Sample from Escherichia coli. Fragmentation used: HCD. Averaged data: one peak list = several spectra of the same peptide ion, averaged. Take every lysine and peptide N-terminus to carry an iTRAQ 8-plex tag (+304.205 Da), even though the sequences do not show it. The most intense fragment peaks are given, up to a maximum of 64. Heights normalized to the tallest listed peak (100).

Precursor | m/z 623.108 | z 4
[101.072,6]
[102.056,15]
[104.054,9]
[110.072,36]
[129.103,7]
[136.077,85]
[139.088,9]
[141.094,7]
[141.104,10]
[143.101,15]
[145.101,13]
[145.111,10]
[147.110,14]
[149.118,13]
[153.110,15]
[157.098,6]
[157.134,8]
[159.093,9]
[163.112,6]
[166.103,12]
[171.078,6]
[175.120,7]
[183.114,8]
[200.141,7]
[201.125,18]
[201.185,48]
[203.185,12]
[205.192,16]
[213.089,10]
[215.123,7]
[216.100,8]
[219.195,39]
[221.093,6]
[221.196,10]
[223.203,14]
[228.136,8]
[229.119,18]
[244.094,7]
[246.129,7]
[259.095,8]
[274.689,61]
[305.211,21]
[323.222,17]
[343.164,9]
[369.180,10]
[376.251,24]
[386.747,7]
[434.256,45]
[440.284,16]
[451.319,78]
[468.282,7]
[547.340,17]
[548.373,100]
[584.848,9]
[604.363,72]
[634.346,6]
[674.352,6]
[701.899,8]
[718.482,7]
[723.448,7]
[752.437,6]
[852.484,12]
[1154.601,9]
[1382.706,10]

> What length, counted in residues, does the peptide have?
The peptide has 17 residues.

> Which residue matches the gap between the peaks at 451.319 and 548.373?
The gap comes to 97.054. The residue that fits is proline (P), residue mass 97.053.

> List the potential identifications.
EIGFTSTNIDLIYGLPK [99%]

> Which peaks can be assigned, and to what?
| m/z | ion |
|---|---|
| 451.319 | y1 |
| 548.373 | y2 |
| 274.689 | y2(2+) |
| 718.482 | y4 |
| 434.256 | b1 |
| 547.340 | b2 |
| 604.363 | b3 |
| 852.484 | b5 |
| 1154.601 | b8 |
| 1382.706 | b10 |
| 200.141 | internal NI-28 |
| 201.125 | internal ID-28 |
| 216.100 | internal TN |
| 221.093 | internal YG |
| 228.136 | internal NI |
| 229.119 | internal ID |
| 343.164 | internal NID |
| 102.056 | Imm-E |
| 136.077 | Imm-Y |
| 305.211 | cleaved tag |

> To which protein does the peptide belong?
Oxygen-independent coproporphyrinogen III oxidase (hemN, P32131), residues 200 to 216.

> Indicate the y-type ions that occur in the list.
y1, y2 and y4.

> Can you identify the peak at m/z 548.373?
The peak at m/z 548.373 is y2: the last 2 residues (PK), charge 1+.

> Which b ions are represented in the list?
b1, b2, b3, b5, b8 and b10.